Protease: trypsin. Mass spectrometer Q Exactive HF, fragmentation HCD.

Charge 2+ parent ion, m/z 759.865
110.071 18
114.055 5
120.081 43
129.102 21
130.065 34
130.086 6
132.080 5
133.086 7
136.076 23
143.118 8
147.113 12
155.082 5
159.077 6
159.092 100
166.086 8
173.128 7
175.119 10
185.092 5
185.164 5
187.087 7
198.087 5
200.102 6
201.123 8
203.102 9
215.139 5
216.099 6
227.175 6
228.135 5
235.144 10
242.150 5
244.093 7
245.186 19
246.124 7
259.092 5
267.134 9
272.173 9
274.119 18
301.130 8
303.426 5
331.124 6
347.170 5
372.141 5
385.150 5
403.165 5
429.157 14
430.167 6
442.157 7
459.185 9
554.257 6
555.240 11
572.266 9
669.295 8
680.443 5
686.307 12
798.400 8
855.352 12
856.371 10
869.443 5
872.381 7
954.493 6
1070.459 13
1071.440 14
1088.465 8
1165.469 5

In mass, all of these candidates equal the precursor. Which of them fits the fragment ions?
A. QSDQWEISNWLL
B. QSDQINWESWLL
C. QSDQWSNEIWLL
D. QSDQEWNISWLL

QSDQINWESWLL, labeled B. Count the b and y ions that match: 5 for A, 8 for B, 5 for C and 5 for D.

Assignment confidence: 0.99
Annotation: 159.09 imm W, 245.19 y(2), 1071.44 b(9)-NH3, 1070.46 b(9)-H2O, 855.35 b(7)-NH3, 686.31 b(6), 555.24 b(5)-NH3, 459.19 b(4), 572.27 b(5), 1088.47 b(9), 669.30 b(6)-NH3, 872.38 b(7), 442.16 b(4)-NH3, 331.12 b(3), 216.10 b(2), 554.26 b(5)-H2O, 227.18 y(2)-H2O, 198.09 b(2)-H2O